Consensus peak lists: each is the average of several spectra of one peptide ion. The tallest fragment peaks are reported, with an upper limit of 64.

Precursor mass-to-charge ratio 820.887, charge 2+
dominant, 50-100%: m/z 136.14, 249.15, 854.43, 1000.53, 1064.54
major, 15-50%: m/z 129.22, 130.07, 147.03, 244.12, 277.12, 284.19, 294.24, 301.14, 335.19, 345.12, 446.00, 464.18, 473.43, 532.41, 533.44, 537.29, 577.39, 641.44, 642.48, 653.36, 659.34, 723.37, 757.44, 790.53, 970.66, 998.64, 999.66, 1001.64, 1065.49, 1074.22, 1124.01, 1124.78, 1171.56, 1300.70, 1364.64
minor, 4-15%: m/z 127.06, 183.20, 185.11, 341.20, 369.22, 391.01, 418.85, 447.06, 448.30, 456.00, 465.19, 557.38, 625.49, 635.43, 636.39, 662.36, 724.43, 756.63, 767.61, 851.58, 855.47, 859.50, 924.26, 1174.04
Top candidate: IYGNEPIMSVNEM[Oxidation]K (firm, 99%)
Mods: oxidation on M13
Calculated mass: 1639.7586 Da
Intensity explained: 35%
Order not fixed by the main ion series: I1-Y2, G3-N4, P6-I7, S9-V10, N11-E12
Peak labels: 147.03: y_1, 294.24: y_2, 537.29: y_4, 723.37: y_6, 854.43: y_7, 1064.54: y_9, 1364.64: y_12, 448.30: b_4, 577.39: b_5, 129.22: y_1-H2O, 249.15: a_2, 277.12: b_2 or y_2-NH3, 136.14: immonium Y, 724.43: y_6 iso1, 855.47: y_7 iso1, 1065.49: y_9 iso1

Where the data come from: The sample is from Zea mays. Which fragmentation method? HCD. The fragment scans are low resolution (about ±0.5 m/z).